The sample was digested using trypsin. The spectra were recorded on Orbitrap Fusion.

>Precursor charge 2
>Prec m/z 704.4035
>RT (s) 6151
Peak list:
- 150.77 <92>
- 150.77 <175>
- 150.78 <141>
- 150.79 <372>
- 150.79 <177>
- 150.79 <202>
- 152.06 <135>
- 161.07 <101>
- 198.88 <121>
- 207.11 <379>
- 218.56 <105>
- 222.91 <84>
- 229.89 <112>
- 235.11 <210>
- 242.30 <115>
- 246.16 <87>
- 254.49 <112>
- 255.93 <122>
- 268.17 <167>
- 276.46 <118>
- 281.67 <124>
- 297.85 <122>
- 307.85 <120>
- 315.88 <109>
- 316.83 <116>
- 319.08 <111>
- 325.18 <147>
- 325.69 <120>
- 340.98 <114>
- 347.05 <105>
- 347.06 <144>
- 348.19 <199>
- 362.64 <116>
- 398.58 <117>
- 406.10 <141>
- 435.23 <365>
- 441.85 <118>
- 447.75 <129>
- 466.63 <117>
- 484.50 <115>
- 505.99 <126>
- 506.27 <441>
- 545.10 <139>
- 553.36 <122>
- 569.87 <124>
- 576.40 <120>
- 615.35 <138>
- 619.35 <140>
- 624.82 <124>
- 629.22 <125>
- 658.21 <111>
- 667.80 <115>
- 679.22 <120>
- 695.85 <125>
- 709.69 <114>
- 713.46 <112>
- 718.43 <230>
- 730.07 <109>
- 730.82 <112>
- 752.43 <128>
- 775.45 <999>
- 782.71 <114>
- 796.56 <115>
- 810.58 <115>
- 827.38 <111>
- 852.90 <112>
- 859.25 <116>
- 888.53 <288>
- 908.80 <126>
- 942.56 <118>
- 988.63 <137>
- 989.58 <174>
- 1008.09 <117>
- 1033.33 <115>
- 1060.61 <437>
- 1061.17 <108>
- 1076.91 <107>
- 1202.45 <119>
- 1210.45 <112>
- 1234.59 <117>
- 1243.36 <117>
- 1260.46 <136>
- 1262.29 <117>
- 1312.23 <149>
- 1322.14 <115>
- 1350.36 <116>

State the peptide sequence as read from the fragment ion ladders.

A neutral mass of 1406.792 Da follows from the precursor at m/z 704.4035 with charge 2+.

For the y series, read from the C-terminus and start from water plus a proton (19.018):
y(n) 435.23: +416.21 = a stretch of undetermined residues
y(n) 506.27: +71.04 = A
y(n) 619.35: +113.08 = L/I
y(n) 718.43: +99.08 = V
y(n) 775.45: +57.02 = G
y(n) 888.53: +113.08 = L/I
y(n) 989.58: +101.05 = T
y(n) 1060.61: +71.03 = A
Mass difference, last y ion to MH+: 347.19 = a stretch of undetermined residues

b ions read from the N-terminal end; the starting point is a proton (1.007):
b2 235.11: +234.10 = a gap, perhaps A + Y, or F + S, or H + P
b3 348.19: +113.08 = L/I

Putting the steps together: <234.10>LATLGVLA<416.21>. This is not a full sequence. Mass does not tell L from I, so L stands for either.

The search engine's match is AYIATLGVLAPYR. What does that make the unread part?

The gap of 234.10 is AY, calculated 234.100.
The gap of 416.21 is PYR, calculated 416.217.
The whole peptide comes to 1406.792 Da, against 1406.792 measured.

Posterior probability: 99%
Peaks accounted for: y3 (435.23); y4 (506.27); y5 (619.35); y6 (718.43); y7 (775.45); y8 (888.53); y9 (989.58); y10 (1060.61); b2 (235.11); b3 (348.19); b6-H2O (615.35); a2 (207.11)